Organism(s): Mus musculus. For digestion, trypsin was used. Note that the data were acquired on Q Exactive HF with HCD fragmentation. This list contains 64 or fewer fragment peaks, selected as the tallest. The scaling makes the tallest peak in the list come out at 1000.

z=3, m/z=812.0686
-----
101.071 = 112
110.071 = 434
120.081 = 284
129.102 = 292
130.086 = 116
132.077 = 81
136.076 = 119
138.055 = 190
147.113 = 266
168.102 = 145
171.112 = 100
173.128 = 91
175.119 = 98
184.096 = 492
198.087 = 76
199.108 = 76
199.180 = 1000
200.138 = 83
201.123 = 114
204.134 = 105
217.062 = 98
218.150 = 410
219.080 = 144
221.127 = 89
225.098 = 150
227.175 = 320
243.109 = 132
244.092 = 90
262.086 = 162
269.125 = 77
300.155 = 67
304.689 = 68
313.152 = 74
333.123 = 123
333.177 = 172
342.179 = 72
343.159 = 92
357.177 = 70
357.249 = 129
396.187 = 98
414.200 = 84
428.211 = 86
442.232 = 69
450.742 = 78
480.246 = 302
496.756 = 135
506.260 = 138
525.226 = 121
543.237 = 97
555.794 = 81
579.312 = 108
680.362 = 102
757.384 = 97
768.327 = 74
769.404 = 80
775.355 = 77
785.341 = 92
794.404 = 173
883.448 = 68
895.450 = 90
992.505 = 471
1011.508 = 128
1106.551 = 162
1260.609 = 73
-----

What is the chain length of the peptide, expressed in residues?
Length: 22 residues.

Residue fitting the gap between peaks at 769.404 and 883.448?
The step is 114.044; asparagine (N) has residue mass 114.043 and matches it.

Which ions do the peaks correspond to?
101.071 imm. Q, 120.081 imm. F, 129.102 y1-H2O, 130.086 y1-NH3, 147.113 y1, 171.112 internal IG, 199.108 internal PT, 199.180 a2, 200.138 y2-H2O, 201.123 y2-NH3, 218.150 y2, 219.080 internal AM[Oxidation], 227.175 b2, 243.109 internal NQ, 244.092 internal GDA, 262.086 internal M[Oxidation]N, 300.155 internal AK[Succinyl], 313.152 internal NPT, 333.123 internal AM[Oxidation]N, 333.177 y3, 342.179 internal NQV, 343.159 internal K[Succinyl]N, 357.177 internal IGDA, 414.200 internal AK[Succinyl]N, 442.232 b8 2+, 480.246 y4, 496.756 y9 2+, 506.260 b9 2+, 555.794 b10 2+, 579.312 y5, 680.362 y6, 769.404 b7, 794.404 y7, 883.448 b8, 895.450 y8, 992.505 y9, 1011.508 b9, 1106.551 y10

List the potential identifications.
{"LIGDAAK[Succinyl]NQVAM[Oxidation]NPTNTVFDAK": "near certain, 99%"}

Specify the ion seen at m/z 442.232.
m/z: 442.232 | Ion: b8 2+ | Description: the first 8 residues (LIGDAAKN), charge 2+

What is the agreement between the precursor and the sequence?
The expected m/z is 812.0688, making the error -0.3 ppm.